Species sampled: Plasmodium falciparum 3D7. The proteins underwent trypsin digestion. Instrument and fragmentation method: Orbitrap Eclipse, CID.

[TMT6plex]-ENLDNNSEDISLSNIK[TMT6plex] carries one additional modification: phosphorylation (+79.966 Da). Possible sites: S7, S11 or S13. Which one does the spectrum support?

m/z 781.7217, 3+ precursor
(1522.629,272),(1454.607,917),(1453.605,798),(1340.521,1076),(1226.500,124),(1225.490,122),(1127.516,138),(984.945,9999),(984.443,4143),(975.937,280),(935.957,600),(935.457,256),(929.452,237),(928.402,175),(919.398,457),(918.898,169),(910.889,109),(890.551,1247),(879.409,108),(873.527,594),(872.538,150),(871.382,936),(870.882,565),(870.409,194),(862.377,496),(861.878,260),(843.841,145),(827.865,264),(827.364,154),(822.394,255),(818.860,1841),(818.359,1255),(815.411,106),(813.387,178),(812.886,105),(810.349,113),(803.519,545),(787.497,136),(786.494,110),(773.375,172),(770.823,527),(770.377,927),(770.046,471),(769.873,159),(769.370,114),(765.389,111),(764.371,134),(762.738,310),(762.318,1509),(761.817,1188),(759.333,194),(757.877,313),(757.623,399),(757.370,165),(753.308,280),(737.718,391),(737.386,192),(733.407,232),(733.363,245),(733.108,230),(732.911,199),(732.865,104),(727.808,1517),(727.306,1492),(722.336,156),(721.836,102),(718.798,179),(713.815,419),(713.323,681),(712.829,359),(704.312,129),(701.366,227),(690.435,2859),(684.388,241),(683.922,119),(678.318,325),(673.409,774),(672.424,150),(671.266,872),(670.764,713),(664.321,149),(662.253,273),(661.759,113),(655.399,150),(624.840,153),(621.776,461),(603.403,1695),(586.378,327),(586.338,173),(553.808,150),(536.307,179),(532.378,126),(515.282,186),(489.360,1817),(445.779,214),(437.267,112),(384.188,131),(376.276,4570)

The peptide is [TMT6plex]-ENLDNNS[Phospho]EDISLSNIK[TMT6plex]; the site is S7. The fragment evidence, y_6 at 890.551, b_9 at 1340.521 and b_10 at 1453.605, agrees with S7 but not with S11. S7 accounts for y_4 at 690.435, y_6 at 890.551 and b_9 at 1340.521, which S13 cannot do.

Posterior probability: 99%
Interpreted peaks:
ion	m/z
y_1	376.276
y_2	489.360
y_3	603.403
y_4	690.435
y_5	803.519
y_6	890.551
y_6^2+	445.779
y_13^2+	879.409
y_14^2+	935.957
b_3	586.338
b_4	701.366
b_5	815.411
b_6	929.452
b_8	1225.490
b_9	1340.521
b_10	1453.605
y_3-NH3	586.378
y_4-H2O	672.424
y_4-NH3	673.409
y_5-NH3	786.494
y_6-H2O	872.538
y_6-NH3	873.527
y_6-NH3^2+	437.267
y_12-H2O^2+	812.886
y_12-NH3^2+	813.387
y_13-H2O^2+	870.409
b_8-H3PO4	1127.516
b_11-H2O	1522.629
b_8 iso1	1226.500
b_10 iso1	1454.607